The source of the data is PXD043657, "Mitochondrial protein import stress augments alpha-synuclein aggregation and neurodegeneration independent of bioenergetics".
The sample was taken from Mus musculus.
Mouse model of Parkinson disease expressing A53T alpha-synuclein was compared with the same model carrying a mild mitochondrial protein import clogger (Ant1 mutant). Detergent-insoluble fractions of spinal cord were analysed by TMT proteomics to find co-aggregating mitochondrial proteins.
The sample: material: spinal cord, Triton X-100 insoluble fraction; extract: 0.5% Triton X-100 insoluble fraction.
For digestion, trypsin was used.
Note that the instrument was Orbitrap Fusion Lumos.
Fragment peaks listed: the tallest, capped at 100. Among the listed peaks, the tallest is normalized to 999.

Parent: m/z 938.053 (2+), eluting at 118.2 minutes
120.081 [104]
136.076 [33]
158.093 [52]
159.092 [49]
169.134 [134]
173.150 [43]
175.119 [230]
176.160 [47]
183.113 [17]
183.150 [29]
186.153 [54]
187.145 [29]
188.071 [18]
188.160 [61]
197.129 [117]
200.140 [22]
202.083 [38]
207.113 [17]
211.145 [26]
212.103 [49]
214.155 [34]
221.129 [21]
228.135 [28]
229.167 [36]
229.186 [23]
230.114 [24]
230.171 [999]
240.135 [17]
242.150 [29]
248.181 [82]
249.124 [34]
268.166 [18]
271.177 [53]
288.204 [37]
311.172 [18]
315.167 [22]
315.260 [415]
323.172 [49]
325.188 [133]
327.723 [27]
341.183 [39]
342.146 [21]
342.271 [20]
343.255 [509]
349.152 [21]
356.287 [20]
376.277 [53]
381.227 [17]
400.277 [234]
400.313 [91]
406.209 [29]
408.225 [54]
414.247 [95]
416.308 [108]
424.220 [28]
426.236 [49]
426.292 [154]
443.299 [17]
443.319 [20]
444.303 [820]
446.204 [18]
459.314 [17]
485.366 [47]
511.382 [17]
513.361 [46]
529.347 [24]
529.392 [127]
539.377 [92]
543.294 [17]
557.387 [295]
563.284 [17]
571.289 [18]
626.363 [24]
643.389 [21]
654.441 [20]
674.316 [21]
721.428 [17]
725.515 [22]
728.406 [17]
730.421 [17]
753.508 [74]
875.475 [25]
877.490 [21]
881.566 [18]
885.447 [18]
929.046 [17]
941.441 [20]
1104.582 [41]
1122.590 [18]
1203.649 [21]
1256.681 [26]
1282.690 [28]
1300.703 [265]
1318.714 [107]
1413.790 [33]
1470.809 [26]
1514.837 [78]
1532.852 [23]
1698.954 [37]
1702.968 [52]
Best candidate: no peptide assigned